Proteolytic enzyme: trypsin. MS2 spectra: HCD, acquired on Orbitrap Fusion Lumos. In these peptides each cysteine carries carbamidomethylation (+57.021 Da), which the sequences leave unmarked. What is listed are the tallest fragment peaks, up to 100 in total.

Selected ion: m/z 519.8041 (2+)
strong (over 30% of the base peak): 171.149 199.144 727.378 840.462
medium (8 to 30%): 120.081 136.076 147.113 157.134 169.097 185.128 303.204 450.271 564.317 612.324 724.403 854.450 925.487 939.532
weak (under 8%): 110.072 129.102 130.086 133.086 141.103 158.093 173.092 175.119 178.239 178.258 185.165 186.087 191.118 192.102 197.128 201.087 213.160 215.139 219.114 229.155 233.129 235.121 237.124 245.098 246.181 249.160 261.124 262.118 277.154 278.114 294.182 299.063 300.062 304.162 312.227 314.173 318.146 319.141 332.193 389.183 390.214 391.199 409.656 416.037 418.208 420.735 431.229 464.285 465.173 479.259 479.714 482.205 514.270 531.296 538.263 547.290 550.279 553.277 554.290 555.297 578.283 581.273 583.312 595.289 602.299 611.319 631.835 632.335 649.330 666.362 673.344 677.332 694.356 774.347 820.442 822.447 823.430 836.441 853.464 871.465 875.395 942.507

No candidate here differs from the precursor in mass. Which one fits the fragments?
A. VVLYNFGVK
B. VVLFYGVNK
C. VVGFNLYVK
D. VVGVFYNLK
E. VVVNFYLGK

Answer: A (VVLYNFGVK). The b and y ion matches total 11 for A, 7 for B, 6 for C, 5 for D and 6 for E.

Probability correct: 0.99
Annotated peaks: 120.08 = immonium F | 129.10 = y1-H2O | 130.09 = y1-NH3 | 136.08 = immonium Y | 147.11 = y1 | 171.15 = a2 | 185.17 = internal VL-CO | 199.14 = b2 | 213.16 = internal VL | 229.16 = y2-NH3 | 246.18 = y2 | 249.16 = internal LY-CO | 262.12 = internal NF | 277.15 = internal LY | 278.11 = internal YN | 303.20 = y3 | 312.23 = b3 | 319.14 = internal NFG | 391.20 = internal LYN | 418.21 = internal NFGV | 420.74 = y7^2+ | 450.27 = y4 | 482.21 = internal YNFG | 538.26 = internal LYNF | 547.29 = y5-NH3 | 564.32 = y5 | 727.38 = y6 | 823.43 = y7-NH3 | 840.46 = y7 | 939.53 = y8